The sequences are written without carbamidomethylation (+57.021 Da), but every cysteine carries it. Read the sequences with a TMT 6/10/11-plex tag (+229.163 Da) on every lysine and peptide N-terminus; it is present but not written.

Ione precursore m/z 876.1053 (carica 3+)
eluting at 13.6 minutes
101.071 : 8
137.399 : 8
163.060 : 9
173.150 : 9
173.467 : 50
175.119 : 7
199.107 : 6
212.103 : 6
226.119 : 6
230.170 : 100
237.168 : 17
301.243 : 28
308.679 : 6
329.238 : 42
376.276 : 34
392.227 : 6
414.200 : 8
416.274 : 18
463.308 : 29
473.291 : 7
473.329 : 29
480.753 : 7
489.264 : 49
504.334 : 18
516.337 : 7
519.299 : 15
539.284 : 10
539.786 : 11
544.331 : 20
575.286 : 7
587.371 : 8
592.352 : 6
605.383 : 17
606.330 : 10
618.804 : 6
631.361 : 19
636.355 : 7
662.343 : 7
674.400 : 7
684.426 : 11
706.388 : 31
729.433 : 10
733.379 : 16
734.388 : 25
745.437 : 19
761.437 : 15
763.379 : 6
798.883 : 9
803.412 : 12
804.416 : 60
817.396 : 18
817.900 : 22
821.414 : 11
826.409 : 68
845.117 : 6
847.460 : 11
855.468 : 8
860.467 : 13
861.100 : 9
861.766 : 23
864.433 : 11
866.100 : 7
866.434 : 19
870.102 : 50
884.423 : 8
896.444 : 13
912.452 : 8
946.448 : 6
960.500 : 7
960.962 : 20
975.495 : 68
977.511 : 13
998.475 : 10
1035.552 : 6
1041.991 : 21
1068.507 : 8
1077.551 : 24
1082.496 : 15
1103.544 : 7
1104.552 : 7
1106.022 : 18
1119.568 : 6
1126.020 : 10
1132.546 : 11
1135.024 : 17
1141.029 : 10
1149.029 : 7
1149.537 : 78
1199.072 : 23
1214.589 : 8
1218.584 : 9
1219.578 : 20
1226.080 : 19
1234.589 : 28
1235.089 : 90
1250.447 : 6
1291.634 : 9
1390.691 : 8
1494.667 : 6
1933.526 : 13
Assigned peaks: 101.071 = immonium Q; 230.170 = whole tag; 301.243 = a1; 329.238 = b1; 376.276 = y1; 416.274 = b2; 463.308 = y2; 473.291 = b3; 480.753 = y6-NH3++; 489.264 = y6++; 516.337 = a4; 544.331 = b4; 575.286 = y8++; 592.352 = y3; 618.804 = y9++; 631.361 = b5; 706.388 = y4; 803.412 = y5-H2O; 817.396 = y13-H2O++; 817.900 = y13-NH3++; 821.414 = y5; 826.409 = y13++; 860.467 = b7; 870.102 = prec-H2O+++; 960.500 = y6-NH3; 960.962 = b17++; 975.495 = b8; 977.511 = y6; 998.475 = y16++; 1041.991 = y17++; 1068.507 = y18-H2O++; 1082.496 = b19++; 1103.544 = b9; 1104.552 = b9 iso1; 1106.022 = y19++; 1126.020 = b20++; 1132.546 = y8-NH3; 1141.029 = y20-NH3++; 1149.537 = y20++; 1218.584 = y9-H2O; 1219.578 = y9-NH3; 1291.634 = b11; 1390.691 = b12
ID: VSGASTQDQSTVSGDRDNESK (99%)
Modifications: only the fixed ones
Elemental formula: C99[13C]8H178N30[15N]2O44
Precursor error: +2.2 ppm
Share of listed intensity explained: 54%
Order not shown by the fragments: T6-Q7, S10-T11, G14-D15

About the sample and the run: The sample material stems from Thermochaetoides thermophila. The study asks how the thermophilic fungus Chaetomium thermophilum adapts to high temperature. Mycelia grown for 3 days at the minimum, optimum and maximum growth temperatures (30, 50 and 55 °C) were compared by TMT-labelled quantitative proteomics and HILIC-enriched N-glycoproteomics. Conditions of this sample: strain: CGMCC 3.17990; material: mycelium; medium: CCM medium; time: 3 days growth; temperature: 30, 50 and 55 °C mixed in one TMT set; fraction: 4. Protease for the digest: trypsin. Instrument and fragmentation method: Q Exactive Plus, HCD.